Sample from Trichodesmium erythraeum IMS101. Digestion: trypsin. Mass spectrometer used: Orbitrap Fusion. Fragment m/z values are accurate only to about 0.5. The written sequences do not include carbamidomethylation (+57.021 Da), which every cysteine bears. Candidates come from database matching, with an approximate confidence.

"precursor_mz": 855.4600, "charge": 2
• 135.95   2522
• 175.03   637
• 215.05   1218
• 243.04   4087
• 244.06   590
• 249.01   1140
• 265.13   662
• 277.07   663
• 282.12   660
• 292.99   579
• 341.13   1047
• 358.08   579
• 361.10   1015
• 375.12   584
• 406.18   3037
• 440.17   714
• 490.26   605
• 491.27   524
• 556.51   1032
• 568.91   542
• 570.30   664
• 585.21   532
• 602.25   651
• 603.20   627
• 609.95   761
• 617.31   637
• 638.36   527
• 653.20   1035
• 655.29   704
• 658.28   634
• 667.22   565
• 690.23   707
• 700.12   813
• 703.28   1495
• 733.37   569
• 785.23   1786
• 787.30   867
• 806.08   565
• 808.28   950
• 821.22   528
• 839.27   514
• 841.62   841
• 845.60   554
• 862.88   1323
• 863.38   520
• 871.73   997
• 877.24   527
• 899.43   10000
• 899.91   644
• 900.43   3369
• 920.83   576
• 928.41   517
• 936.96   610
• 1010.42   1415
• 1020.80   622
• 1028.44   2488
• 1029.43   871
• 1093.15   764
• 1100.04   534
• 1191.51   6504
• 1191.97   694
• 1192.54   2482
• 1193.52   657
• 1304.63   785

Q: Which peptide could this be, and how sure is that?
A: LEYIYEPVTGLSVAR
Confidence in the match: almost certain

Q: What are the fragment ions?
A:
  135.95 imm. Y
  175.03 y1
  215.05 a2
  243.04 b2
  406.18 b3
  585.21 y6-17
  602.25 y6
  653.20 y12^2
  703.28 y7
  899.43 y9
  1010.42 y10-18
  1028.44 y10
  1029.43 y10 iso1
  1191.51 y11
  1304.63 y12

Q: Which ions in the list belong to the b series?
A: b2 and b3.

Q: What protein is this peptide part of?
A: Glycosyl transferase, family 2 (Tery_3433, Q10YZ8), residues 59 to 73.

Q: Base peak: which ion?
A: It is y9 at m/z 899.43: the last 9 residues (PVTGLSVAR), charge 1+.

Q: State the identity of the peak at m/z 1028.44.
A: The peak at m/z 1028.44 is y10: the last 10 residues (EPVTGLSVAR), charge 1+.